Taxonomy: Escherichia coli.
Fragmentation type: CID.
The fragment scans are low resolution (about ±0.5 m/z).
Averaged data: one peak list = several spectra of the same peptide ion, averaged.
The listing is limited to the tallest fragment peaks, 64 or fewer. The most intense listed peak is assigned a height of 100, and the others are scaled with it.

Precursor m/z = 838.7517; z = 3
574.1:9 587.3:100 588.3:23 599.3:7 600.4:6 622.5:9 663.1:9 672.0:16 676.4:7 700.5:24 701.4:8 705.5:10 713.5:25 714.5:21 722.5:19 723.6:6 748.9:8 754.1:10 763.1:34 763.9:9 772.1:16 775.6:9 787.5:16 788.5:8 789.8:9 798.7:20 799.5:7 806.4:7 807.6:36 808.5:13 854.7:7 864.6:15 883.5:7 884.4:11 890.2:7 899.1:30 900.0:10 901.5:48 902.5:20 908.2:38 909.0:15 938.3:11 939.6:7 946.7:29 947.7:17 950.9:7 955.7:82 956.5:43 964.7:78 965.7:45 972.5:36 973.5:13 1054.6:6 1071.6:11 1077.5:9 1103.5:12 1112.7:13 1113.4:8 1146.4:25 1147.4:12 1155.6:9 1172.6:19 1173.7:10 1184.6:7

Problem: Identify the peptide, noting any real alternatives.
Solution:
* M[Oxidation]SQTVHFQGNPVTVANSIPQAGSK (99%)

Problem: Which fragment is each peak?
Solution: y6+ = 587.3, y7+ = 700.5, y8+ = 787.5, y9+ = 901.5, y10+ = 972.5, y11+ = 1071.6, y12+ = 1172.6, b11++ = 622.5, b12++ = 672.0, b13++ = 722.5, b14++ = 772.1, b15++ = 807.6, b16++ = 864.6, b18++ = 964.7, b20++ = 1077.5, b21++ = 1112.7, y9-H2O+ = 883.5, y11-NH3+ = 1054.6, y12-NH3+ = 1155.6, b13-H2O++ = 713.5, b14-H2O++ = 763.1, b18-H2O++ = 955.7, b21-H2O++ = 1103.5, b17-H2O++ or y18-H2O++ = 899.1, y18++ or b17++ = 908.2, y6+ iso1 = 588.3, y7+ iso1 = 701.4, y8+ iso1 = 788.5, y9+ iso1 = 902.5, y10+ iso1 = 973.5, y12+ iso1 = 1173.7

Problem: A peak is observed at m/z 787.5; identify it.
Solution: m/z 787.5 is due to y8+, that is, the last 8 residues (SIPQAGSK), charge 1+.

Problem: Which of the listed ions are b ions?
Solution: b11, b12, b13, b14, b15, b16, b18, b20 and b21.

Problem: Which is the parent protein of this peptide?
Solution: Thiol peroxidase (tpx, P0A862), residues 1 to 24.